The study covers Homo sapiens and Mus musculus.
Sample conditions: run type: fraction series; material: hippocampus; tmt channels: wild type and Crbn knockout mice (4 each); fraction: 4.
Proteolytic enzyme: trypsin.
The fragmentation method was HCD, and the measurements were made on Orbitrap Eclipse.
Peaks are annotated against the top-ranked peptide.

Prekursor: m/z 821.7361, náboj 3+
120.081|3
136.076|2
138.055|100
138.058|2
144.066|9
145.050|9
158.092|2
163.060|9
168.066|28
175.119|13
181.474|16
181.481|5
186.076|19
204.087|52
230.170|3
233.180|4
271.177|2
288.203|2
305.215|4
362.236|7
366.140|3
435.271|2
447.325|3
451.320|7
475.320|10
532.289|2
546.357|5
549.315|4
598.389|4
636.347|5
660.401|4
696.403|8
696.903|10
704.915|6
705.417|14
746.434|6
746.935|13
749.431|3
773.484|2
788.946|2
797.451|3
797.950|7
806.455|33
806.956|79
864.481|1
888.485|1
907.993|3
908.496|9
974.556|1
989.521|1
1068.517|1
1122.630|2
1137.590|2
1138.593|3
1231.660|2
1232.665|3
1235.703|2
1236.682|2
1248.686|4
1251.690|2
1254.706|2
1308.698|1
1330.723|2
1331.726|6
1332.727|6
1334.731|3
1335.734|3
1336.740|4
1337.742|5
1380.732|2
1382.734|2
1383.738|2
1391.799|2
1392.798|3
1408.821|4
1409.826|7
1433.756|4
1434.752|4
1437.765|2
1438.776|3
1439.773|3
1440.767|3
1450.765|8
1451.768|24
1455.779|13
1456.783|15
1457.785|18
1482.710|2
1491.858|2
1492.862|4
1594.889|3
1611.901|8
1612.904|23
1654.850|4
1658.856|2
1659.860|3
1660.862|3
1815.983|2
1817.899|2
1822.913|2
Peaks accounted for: y1 +R 175.119, y2 +I 288.203, y3 +F 435.271, y4 +N 549.315, y5 +S 636.347, y6 +L 749.431, b1 +(+304.21)-G 362.236, b2 +I 475.320, b3 +A 546.357, b4 +N 660.401, b5 +L 773.484, b7 +SN 974.556, y1-17 158.092, y2-17 271.177, y4-17 532.289, a2 447.325, HexNAc fragment oxonium 138.055, HexNAc fragment oxonium 144.066, HexNAc-2H2O oxonium 168.066, HexNAc-H2O oxonium 186.076, HexNAc oxonium 204.087, HexHexNAc oxonium 366.140, Y0(2+) 704.915, Y1(2+) 806.455, Y2(2+) 907.993, Y0 1408.821, Y1 1611.901, imm. F 120.081, cleaved tag 305.215
Candidate: (+304.21)-GIAN(+1054.37)LSNFIR (prob. 90%)
Formula: C97[13C]7H172N18[15N]2O47
Precursor mass error: +0.2 ppm
Explained intensity: 44%
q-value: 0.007
Neutral mass: 2462.186 Da
Order not shown by the fragments: none